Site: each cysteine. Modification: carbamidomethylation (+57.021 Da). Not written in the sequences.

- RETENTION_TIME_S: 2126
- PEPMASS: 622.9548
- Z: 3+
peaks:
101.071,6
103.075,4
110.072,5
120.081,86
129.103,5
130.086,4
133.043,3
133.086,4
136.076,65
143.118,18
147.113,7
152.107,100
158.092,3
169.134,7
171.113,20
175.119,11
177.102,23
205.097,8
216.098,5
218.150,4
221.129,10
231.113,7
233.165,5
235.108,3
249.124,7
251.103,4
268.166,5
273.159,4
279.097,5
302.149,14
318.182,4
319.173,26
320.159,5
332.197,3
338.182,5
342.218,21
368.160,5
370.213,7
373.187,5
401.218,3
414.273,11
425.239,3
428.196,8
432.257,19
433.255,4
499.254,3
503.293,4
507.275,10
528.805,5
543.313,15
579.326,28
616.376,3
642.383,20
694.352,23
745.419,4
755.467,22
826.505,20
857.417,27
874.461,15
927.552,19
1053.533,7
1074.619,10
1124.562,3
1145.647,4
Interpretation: GFYSQCAK[+68.0262]YDFIGSR
Confidence: 99%
PTMs: crotonylation on K8
Molecular formula: C85H119N21O25S
Error: +1.0 ppm
Matched intensity: 51%
Bonds covered: 9 of 14
Organism: Escherichia coli
Annotation: 101.071 is Q immonium; 120.081 is F immonium; 133.043 is C(cam) immonium; 136.076 is Y immonium; 143.118 is internal IG-28; 158.092 is y1-17; 171.113 is internal IG; 175.119 is y1; 177.102 is a2; 205.097 is b2; 216.098 is internal SQ; 251.103 is internal YS; 268.166 is internal AK[+68.0262]; 279.097 is internal YD; 302.149 is y3-17; 318.182 is internal FIG; 319.173 is y3; 368.160 is b3; 428.196 is internal CAK[+68.0262]; 432.257 is y4; 579.326 is y5; 694.352 is y6; 857.417 is y7; 1053.533 is y8

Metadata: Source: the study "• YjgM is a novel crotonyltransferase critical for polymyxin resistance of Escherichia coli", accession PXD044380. Taxon: Escherichia coli. Recorded for this sample: material: whole-cell protein; genotype: wild type; extract: crotonyl-lysine peptide enrichment. The protease here was trypsin. MS/MS on Q Exactive, fragmentation by HCD.